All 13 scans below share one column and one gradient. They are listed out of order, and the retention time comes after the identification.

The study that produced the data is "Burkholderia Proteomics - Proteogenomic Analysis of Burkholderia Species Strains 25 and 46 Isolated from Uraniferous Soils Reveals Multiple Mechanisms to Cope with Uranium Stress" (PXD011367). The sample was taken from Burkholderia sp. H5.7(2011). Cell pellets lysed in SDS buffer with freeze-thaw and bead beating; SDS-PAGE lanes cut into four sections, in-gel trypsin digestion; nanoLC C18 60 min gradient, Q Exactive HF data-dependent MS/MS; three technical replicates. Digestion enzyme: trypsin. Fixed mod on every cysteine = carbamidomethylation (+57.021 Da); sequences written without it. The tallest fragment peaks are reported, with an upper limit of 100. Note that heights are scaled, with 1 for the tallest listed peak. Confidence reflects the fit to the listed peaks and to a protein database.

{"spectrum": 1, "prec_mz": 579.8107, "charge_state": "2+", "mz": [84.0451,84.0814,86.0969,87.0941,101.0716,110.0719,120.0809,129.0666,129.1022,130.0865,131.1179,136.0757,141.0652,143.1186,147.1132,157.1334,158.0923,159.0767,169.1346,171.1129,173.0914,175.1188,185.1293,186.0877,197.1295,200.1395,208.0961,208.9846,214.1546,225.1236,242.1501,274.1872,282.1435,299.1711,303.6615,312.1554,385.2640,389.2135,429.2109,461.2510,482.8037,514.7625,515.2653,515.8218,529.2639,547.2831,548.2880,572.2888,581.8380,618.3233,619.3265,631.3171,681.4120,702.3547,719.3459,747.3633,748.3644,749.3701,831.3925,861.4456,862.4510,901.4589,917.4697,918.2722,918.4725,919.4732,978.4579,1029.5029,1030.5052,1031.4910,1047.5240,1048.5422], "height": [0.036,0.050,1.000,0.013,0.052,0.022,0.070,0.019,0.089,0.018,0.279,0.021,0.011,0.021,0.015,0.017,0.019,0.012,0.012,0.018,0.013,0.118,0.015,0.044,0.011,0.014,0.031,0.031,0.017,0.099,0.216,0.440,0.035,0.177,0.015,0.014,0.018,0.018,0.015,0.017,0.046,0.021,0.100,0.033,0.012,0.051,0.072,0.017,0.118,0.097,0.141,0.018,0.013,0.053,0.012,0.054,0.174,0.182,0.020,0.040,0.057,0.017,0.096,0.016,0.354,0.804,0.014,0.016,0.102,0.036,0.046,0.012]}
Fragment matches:
ion	m/z
imm. E-H2O	84.0451
imm. L/I	86.0969
imm. Q	101.0716
AS-H2O internal	141.0652
GL-CO internal	143.1186
y1-NH3+	158.0923
AS internal	159.0767
GL internal	171.1129
y1+	175.1188
QG internal	186.0877
a2+	214.1546
b2-NH3+	225.1236
b2+	242.1501
y2+	274.1872
b3-NH3+	282.1435
b3+	299.1711
y3+	389.2135
y5+	547.2831
y6+	618.3233
y7+	747.3633
y9+	917.4697
Match: IQGLEASADVR
Conf.: secure, 99%
Could also be: none close
RT (min): 30.1

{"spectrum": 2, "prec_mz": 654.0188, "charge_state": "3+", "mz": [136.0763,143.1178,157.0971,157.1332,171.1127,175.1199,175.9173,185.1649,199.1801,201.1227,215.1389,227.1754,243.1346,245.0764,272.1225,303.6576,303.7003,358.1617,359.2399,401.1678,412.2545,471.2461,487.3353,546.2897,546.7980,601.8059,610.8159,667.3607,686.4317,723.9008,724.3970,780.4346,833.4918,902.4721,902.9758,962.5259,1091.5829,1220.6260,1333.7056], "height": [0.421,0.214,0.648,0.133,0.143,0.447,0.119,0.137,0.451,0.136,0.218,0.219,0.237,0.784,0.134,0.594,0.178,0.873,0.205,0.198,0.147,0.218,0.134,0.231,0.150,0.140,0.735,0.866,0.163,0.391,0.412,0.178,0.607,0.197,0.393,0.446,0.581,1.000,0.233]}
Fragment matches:
ion	m/z
b2+	157.0971
y1+	175.1199
LL-CO internal	199.1801
EL-CO internal	215.1389
LL internal	227.1754
EL internal	243.1346
DE internal	245.0764
b3+	272.1225
DEL internal	358.1617
y3+	359.2399
b4+	401.1678
DELL internal	471.2461
y4+	487.3353
y9++	546.2897
y10-H2O++	601.8059
y10++	610.8159
y11++	667.3607
y6+	686.4317
y12++	723.9008
y12++ isotope	724.3970
y13++	780.4346
y7+	833.4918
y15++	902.4721
y15++ isotope	902.9758
y8+	962.5259
y9+	1091.5829
y10+	1220.6260
y11+	1333.7056
Match: GVDELLIEEEFAQKLAR
Conf.: secure, 99%
Could also be: none close
RT (min): 50.6

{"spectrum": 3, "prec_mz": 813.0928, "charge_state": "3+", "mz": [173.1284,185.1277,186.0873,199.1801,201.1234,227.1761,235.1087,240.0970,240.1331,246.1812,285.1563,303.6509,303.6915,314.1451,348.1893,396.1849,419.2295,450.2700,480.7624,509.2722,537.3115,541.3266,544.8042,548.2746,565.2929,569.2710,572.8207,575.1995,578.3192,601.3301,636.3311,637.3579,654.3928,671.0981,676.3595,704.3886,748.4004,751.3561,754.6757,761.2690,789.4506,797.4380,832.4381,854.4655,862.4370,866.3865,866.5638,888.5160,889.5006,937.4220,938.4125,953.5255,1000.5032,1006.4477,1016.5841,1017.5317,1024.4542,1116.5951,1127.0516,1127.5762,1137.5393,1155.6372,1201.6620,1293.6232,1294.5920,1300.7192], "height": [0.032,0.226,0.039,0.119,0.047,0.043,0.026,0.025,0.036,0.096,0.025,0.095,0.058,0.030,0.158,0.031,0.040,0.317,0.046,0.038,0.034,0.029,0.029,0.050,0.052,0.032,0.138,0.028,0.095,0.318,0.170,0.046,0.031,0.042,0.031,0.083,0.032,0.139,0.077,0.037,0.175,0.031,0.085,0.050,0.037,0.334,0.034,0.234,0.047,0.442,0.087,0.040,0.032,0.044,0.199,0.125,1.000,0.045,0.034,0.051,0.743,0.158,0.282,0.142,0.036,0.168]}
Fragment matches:
ion	m/z
IS-CO internal	173.1284
b2+	185.1277
QG internal	186.0873
IS internal	201.1234
YA internal	235.1087
y2+	246.1812
QGV internal	285.1563
QQG internal	314.1451
b3+	348.1893
b4+	419.2295
y4+	450.2700
b5+	548.2746
y5+	565.2929
y11++	569.2710
b10++	572.8207
b11++	601.3301
y6+	636.3311
b6+	676.3595
y7+	751.3561
b7+	789.4506
y8+	866.3865
b8+	888.5160
y9+	937.4220
y10-H2O+	1006.4477
b9+	1016.5841
y10+	1024.4542
y21++	1127.0516
y11+	1137.5393
b11+	1201.6620
y13+	1293.6232
b12+	1300.7192
Match: ALYAEKLVQQGVISADDADGFVK
Conf.: secure, 99%
Could also be: none close
RT (min): 51.2

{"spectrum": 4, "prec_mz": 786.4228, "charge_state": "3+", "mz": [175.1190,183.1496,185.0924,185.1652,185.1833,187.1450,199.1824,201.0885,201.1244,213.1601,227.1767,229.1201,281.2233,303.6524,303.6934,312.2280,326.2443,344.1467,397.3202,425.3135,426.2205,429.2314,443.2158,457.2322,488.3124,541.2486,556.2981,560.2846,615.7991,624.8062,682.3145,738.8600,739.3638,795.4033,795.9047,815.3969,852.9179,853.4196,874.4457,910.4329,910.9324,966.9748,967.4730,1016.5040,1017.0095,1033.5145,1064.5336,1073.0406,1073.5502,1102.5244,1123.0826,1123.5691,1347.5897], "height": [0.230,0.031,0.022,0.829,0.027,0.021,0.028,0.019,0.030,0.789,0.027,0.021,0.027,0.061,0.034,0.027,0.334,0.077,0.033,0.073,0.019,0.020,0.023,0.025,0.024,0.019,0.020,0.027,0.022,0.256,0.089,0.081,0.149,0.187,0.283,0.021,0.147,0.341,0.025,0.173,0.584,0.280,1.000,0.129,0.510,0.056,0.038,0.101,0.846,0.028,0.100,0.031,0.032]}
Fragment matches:
ion	m/z
y1+	175.1190
a2+	185.1652
IL-CO internal	199.1824
LD-CO internal	201.1244
b2+	213.1601
IL internal	227.1767
LD internal	229.1201
VLV internal	312.2280
b3+	326.2443
LDD internal	344.1467
a4+	397.3202
b4+	425.3135
VLDD internal	443.2158
LDDI internal	457.2322
y10++	560.2846
y11-H2O++	615.7991
y11++	624.8062
y12++	682.3145
y13++	738.8600
y14++	795.4033
y14++ isotope	795.9047
y15++	852.9179
y16++	910.4329
y17++	966.9748
y18++	1016.5040
y19-NH3++	1064.5336
y19++	1073.0406
y10-NH3+	1102.5244
Match: IVLVLDDILDEGETMAAIRDR
Conf.: secure, 99%
Could also be: none close
RT (min): 54.9

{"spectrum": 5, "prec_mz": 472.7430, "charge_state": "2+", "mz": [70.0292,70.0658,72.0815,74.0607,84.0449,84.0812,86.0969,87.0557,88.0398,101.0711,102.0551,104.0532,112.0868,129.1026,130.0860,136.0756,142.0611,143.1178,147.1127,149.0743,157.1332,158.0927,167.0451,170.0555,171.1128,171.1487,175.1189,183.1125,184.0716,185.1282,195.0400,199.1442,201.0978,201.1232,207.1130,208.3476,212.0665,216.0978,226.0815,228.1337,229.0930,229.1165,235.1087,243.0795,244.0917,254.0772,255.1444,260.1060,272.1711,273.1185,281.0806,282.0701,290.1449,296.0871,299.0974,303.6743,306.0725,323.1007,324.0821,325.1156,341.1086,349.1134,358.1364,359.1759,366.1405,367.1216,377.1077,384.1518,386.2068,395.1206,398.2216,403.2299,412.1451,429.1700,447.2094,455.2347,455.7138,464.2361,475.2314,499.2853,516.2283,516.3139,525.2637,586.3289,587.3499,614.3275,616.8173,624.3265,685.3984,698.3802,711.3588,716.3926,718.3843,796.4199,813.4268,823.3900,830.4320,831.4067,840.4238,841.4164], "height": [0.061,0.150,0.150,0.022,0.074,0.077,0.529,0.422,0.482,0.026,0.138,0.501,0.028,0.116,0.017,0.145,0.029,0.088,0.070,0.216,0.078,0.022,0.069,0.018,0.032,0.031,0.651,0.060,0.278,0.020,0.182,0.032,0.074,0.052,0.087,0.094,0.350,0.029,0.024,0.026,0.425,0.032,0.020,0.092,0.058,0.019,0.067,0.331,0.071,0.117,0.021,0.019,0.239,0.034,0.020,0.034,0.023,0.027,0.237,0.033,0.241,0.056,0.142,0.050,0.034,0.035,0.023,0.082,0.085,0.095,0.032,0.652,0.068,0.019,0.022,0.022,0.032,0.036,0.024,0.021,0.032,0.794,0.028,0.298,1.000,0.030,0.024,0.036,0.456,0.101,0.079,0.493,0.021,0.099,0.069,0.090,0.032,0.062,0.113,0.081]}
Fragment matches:
ion	m/z
imm. E-H2O	84.0449
imm. L/I	86.0969
a1+	87.0557
imm. D	88.0398
imm. E	102.0551
imm. R-NH3	112.0868
AL-CO internal	157.1332
y1-NH3+	158.0927
y1+	175.1189
AL internal	185.1282
a2+	201.0978
LD-CO internal	201.1232
b2-NH3+	212.0665
NE-CO internal	216.0978
NE-H2O internal	226.0815
b2+	229.0930
LD internal	229.1165
NE internal	244.0917
y2-NH3+	273.1185
y2+	290.1449
b3-NH3+	341.1086
b3+	358.1364
y3-NH3+	386.2068
y3+	403.2299
b4-NH3+	412.1451
b4+	429.1700
y4-NH3+	499.2853
y4+	516.3139
y5+	587.3499
y6-H2O+	698.3802
y6+	716.3926
y7+	830.4320
Match: NNEALLDR
Conf.: secure, 99%
Could also be: none close
RT (min): 25.9

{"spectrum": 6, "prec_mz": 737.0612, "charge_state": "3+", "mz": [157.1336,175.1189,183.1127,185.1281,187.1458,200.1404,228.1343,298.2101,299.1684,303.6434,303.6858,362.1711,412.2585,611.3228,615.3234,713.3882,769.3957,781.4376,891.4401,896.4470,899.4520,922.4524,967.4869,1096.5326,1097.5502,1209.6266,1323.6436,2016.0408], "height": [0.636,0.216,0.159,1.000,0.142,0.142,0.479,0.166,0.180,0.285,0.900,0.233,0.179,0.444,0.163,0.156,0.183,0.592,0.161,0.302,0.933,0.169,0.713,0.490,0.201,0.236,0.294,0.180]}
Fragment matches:
ion	m/z
a2+	157.1336
y1+	175.1189
b2+	185.1281
LN-CO internal	200.1404
LN internal	228.1343
b3+	298.2101
ALN internal	299.1684
PYT internal	362.1711
b4+	412.2585
y5+	611.3228
y14++	769.3957
y7+	781.4376
y8+	896.4470
y16++	899.4520
y9+	967.4869
y10+	1096.5326
y11+	1209.6266
y12+	1323.6436
Match: IALNPYTLNLEADGIHLGER
Conf.: secure, 99%
Could also be: none close
RT (min): 51.1

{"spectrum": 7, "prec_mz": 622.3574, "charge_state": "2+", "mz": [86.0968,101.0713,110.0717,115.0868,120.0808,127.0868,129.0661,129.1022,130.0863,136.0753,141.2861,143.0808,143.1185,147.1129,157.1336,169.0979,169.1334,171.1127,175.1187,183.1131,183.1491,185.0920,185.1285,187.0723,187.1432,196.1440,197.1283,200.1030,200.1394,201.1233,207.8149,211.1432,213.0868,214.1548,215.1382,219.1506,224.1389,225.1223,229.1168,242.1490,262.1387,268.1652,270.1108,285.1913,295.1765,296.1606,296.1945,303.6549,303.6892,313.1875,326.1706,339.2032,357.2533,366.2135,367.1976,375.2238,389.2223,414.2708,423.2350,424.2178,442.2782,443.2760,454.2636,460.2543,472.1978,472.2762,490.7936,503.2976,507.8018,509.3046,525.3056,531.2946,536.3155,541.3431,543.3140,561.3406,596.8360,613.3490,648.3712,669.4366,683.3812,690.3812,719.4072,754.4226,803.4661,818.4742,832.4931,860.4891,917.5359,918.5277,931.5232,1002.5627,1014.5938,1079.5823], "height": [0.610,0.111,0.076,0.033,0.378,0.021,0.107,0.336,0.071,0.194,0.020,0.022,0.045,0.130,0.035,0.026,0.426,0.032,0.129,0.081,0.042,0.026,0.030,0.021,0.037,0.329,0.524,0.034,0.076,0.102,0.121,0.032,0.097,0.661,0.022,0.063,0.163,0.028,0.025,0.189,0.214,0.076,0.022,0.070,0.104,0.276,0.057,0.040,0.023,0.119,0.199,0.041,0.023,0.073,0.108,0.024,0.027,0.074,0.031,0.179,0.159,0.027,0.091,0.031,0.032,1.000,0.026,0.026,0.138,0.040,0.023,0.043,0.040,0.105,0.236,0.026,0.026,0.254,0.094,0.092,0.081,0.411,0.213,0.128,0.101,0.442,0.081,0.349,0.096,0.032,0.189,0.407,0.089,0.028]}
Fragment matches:
ion	m/z
imm. L/I	86.0968
a1+	101.0713
AA-CO internal	115.0868
imm. F	120.0808
AG internal	129.0661
y1-H2O+	129.1022
y1-NH3+	130.0863
AA internal	143.0808
GI-CO internal	143.1185
y1+	147.1129
IA-CO internal	157.1336
AP internal	169.0979
GI internal	171.1127
PL-CO internal	183.1491
IA internal	185.1285
AAG internal	200.1030
LD-CO internal	201.1233
PL internal	211.1432
a2+	214.1548
b2-H2O+	224.1389
b2-NH3+	225.1223
LD internal	229.1168
b2+	242.1490
y2+	262.1387
a3+	285.1913
b3-H2O+	295.1765
b3-NH3+	296.1606
b3+	313.1875
PLD internal	326.1706
b4-H2O+	366.2135
b4-NH3+	367.1976
y3+	375.2238
b5-H2O+	423.2350
b5-NH3+	424.2178
y4-H2O+	454.2636
y4+	472.2762
y5-H2O+	525.3056
b6-H2O+	536.3155
y5+	543.3140
p-H2O++	613.3490
b7-H2O+	683.3812
y6+	690.3812
b8-H2O+	754.4226
y7+	803.4661
y8+	860.4891
y9+	931.5232
y10+	1002.5627
b11-H2O+	1079.5823
Match: QIAAGIFAPLDK
Conf.: secure, 99%
Could also be: none close
RT (min): 44.2

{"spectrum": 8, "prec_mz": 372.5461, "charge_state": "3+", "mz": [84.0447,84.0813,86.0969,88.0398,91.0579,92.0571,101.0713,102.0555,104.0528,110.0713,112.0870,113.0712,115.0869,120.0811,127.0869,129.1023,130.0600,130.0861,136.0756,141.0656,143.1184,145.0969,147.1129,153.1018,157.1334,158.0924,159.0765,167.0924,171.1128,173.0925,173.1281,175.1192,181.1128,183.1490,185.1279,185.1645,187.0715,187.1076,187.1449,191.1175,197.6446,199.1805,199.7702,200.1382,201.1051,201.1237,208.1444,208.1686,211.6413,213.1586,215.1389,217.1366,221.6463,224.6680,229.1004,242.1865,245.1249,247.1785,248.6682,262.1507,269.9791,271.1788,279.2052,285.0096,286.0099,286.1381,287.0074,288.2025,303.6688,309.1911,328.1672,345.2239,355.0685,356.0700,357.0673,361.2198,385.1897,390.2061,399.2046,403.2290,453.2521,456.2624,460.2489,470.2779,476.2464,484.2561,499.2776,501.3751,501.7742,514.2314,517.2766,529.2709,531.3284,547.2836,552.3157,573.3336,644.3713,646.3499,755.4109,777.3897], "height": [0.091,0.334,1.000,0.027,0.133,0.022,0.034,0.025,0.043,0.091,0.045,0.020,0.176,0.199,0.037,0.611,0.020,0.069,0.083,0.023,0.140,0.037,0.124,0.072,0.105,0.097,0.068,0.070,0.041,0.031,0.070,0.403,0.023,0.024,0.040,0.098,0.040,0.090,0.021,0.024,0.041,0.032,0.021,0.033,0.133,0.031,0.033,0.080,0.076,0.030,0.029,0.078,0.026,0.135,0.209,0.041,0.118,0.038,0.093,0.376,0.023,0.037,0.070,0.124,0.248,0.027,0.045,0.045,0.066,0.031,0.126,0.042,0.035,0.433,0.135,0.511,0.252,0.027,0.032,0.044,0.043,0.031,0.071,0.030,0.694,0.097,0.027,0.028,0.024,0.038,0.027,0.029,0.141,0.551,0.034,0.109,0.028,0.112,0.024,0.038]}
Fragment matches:
ion	m/z
imm. K-NH3	84.0813
imm. L/I	86.0969
imm. D	88.0398
imm. M	104.0528
imm. R-NH3	112.0870
y1-NH3+	158.0924
y1+	175.1192
y3++	181.1128
b2+	242.1865
y2-NH3+	245.1249
y2+	262.1507
VAD internal	286.1381
PMV internal	328.1672
y3+	361.2198
PMVA internal	399.2046
b4-NH3+	453.2521
KPMV internal	456.2624
b4+	470.2779
y4+	476.2464
y9++	501.7742
PMVAD internal	514.2314
y5-H2O+	529.2709
y5+	547.2836
b5-NH3+	552.3157
y6+	646.3499
b7+	755.4109
y7+	777.3897
Match: LKPMVADVSR
Conf.: secure, 99%
Could also be: none close
RT (min): 26.9

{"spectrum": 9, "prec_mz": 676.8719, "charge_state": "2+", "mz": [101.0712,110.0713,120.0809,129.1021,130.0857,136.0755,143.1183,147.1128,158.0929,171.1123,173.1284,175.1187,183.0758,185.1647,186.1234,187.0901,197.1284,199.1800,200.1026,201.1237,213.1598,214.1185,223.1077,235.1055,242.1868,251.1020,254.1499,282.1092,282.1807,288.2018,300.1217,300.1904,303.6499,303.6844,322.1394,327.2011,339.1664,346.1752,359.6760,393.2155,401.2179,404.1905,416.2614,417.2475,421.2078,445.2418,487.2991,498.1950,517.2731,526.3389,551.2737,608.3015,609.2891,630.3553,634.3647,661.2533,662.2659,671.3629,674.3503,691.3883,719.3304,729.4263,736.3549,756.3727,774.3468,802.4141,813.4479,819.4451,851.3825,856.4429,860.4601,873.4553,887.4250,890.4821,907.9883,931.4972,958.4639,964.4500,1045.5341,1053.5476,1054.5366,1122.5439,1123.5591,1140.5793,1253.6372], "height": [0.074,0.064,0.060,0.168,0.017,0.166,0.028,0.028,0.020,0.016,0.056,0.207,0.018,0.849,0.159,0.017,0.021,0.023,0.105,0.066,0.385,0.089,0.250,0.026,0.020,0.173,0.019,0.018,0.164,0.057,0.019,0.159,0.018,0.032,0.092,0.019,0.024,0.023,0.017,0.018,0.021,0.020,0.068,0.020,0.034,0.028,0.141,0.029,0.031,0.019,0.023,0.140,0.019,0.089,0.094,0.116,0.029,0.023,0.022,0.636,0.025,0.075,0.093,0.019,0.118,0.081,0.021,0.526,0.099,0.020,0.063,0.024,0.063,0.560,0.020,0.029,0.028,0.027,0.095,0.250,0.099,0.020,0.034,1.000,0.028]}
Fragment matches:
ion	m/z
imm. Q	101.0712
imm. F	120.0809
imm. Y	136.0755
y1-NH3+	158.0929
IS-CO internal	173.1284
y1+	175.1187
a2+	185.1647
AQ internal	200.1026
IS internal	201.1237
b2+	213.1598
SY-CO internal	223.1077
YA internal	235.1055
SY internal	251.1020
b3-H2O+	282.1807
y2+	288.2018
b3+	300.1904
SYA internal	322.1394
AQGF internal	404.1905
y3+	416.2614
b4-H2O+	445.2418
y4+	487.2991
y5+	634.3647
y6+	691.3883
y7-NH3+	802.4141
y7+	819.4451
y8-NH3+	873.4553
y8+	890.4821
y9+	1053.5476
y10-NH3+	1123.5591
y10+	1140.5793
Match: VISYAQGFAQLR
Conf.: secure, 99%
Could also be: none close
Probable second peptide in the scan: NVLKEGDKVNAMVINIDR, charge 3, m/z 676.70; its peaks: b2+ 214.1185, b3+ 327.2011, y4+ 517.2731, y5+ 630.3553, y6+ 729.4263, y7+ 860.4601, y8+ 931.4972
RT (min): 40.4

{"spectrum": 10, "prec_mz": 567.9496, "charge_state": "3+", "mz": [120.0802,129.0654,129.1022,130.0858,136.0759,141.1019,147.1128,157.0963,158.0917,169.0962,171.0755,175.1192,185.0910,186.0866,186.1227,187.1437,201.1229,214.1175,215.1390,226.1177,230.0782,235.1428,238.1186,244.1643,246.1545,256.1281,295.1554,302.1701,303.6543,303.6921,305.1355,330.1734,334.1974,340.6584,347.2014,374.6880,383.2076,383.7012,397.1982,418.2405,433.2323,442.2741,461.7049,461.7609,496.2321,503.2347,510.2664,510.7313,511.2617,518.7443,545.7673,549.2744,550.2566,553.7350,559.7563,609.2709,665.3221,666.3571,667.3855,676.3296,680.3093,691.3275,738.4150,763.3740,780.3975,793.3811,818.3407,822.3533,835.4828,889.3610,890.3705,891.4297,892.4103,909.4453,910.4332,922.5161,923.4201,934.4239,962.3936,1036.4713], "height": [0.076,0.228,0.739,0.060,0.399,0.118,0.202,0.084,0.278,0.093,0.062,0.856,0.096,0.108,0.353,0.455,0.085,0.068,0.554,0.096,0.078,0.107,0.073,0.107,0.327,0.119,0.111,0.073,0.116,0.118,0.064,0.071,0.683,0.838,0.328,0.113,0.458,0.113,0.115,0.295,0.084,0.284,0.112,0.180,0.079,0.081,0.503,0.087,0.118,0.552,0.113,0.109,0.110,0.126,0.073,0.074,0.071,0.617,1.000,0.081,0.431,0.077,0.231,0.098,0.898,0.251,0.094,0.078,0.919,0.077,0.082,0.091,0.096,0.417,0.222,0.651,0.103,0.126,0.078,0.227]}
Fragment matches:
ion	m/z
b2+	129.0654
VG-CO internal	129.1022
imm. Y	136.0759
VG internal	157.0963
a3+	158.0917
y1+	175.1192
b3+	186.0866
GK internal	186.1227
NV internal	214.1175
ND internal	230.0782
y2+	246.1545
y3-NH3+	330.1734
b7++	340.6584
y3+	347.2014
b8++	397.1982
b5-H2O+	433.2323
y4+	510.2664
b10++	518.7443
y5-H2O+	549.2744
y5-NH3+	550.2566
b11-NH3++	559.7563
y6+	666.3571
b7+	680.3093
y7-NH3+	763.3740
y7+	780.3975
b8+	793.3811
y8-H2O+	891.4297
y8-NH3+	892.4103
y8+	909.4453
b10+	1036.4713
Match: AGGKHNDLENVGYTAR
Conf.: secure, 99%
Could also be: none close
RT (min): 26.5

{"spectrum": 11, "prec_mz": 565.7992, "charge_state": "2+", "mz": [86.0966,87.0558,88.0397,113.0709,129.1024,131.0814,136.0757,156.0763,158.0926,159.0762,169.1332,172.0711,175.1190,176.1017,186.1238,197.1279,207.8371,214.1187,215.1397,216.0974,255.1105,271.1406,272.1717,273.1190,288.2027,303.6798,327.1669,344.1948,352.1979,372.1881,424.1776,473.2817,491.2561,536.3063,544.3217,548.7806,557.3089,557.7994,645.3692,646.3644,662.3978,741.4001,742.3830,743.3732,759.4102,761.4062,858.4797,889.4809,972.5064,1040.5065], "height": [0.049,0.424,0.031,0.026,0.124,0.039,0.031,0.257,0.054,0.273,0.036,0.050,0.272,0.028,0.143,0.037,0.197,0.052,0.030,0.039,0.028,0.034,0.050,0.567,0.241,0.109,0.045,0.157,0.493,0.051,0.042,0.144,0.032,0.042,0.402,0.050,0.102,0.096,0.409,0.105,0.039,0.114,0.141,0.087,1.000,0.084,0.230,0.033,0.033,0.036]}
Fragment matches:
ion	m/z
imm. L/I	86.0966
imm. N	87.0558
a2+	131.0814
y1-NH3+	158.0926
b2+	159.0762
GN internal	172.0711
y1+	175.1190
NV-CO internal	186.1238
NV internal	214.1187
NT internal	216.0974
b3-H2O+	255.1105
GNV internal	271.1406
b3+	273.1190
y2+	288.2027
a4+	344.1948
b4+	372.1881
y4+	473.2817
y5+	544.3217
y6+	645.3692
y7-H2O+	741.4001
y7-NH3+	742.3830
y7+	759.4102
y8+	858.4797
Match: TGNVNTANAIR
Conf.: secure, 99%
Could also be: none close
RT (min): 22.3

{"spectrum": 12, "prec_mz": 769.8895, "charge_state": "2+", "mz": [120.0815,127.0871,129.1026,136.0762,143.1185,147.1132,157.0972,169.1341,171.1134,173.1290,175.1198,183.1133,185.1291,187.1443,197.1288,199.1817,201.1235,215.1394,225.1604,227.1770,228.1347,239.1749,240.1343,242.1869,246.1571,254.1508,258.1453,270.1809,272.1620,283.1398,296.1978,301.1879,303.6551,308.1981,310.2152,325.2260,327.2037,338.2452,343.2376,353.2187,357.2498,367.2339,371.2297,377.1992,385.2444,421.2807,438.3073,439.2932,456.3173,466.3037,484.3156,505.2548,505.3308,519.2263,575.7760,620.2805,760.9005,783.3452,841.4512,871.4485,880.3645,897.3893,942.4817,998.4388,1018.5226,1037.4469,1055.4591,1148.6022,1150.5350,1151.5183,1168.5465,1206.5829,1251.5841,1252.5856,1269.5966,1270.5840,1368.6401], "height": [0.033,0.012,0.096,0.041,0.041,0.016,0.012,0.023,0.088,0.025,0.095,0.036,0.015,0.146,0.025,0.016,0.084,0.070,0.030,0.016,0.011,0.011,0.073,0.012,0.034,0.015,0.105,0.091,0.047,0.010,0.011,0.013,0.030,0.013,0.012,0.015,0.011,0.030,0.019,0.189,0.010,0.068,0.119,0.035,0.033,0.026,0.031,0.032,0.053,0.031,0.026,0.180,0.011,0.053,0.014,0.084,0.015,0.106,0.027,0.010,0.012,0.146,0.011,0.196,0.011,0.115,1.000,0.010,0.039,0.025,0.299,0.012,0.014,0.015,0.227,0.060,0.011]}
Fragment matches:
ion	m/z
GV-CO internal	129.1026
imm. Y	136.0762
a2+	143.1185
GV internal	157.0972
b2+	171.1134
VT-CO internal	173.1290
y1+	175.1198
VT-H2O internal	183.1133
TL-CO internal	187.1443
TL-H2O internal	197.1288
VT internal	201.1235
TL internal	215.1394
GVT-H2O internal	240.1343
a3+	242.1869
y2+	246.1571
TLG-H2O internal	254.1508
GVT internal	258.1453
b3+	270.1809
TLG internal	272.1620
a4+	343.2376
b4-H2O+	353.2187
b4+	371.2297
y3+	377.1992
a5+	456.3173
b5-H2O+	466.3037
b5+	484.3156
y4+	505.2548
y9-H2O++	519.2263
y10-H2O++	575.7760
y5+	620.2805
y6+	783.3452
y7-NH3+	880.3645
y7+	897.3893
y8+	998.4388
y9-H2O+	1037.4469
y9+	1055.4591
y10-H2O+	1150.5350
y10-NH3+	1151.5183
y10+	1168.5465
y11-H2O+	1251.5841
y11-NH3+	1252.5856
y11+	1269.5966
y12+	1368.6401
Match: LGVTLGTNYDQMAR
Conf.: secure, 99%
Could also be: none close
RT (min): 38.6

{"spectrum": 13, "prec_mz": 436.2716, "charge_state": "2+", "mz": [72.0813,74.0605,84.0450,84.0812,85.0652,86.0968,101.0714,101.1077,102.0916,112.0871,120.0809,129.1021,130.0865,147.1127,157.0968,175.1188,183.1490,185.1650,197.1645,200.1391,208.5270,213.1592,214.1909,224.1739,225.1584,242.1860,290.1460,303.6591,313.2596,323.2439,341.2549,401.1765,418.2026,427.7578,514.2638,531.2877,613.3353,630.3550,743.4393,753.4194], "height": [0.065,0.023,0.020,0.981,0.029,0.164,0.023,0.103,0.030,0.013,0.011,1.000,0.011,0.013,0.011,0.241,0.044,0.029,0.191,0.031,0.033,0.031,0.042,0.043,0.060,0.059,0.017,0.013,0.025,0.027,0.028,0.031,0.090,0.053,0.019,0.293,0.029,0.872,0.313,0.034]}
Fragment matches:
ion	m/z
imm. V	72.0813
imm. Q-NH3	84.0450
imm. K-NH3	84.0812
imm. L/I	86.0968
imm. Q	101.0714
a1+	101.1077
imm. R-NH3	112.0871
y1+	175.1188
IV-CO internal	185.1650
IV internal	213.1592
a2+	214.1909
b2-H2O+	224.1739
b2-NH3+	225.1584
b2+	242.1860
y2+	290.1460
a3+	313.2596
b3-H2O+	323.2439
b3+	341.2549
y3-NH3+	401.1765
y3+	418.2026
p-NH3++	427.7578
y4-NH3+	514.2638
y4+	531.2877
y5-NH3+	613.3353
y5+	630.3550
y6+	743.4393
Match: KIVLQDR
Conf.: secure, 99%
Could also be: none close
RT (min): 21.9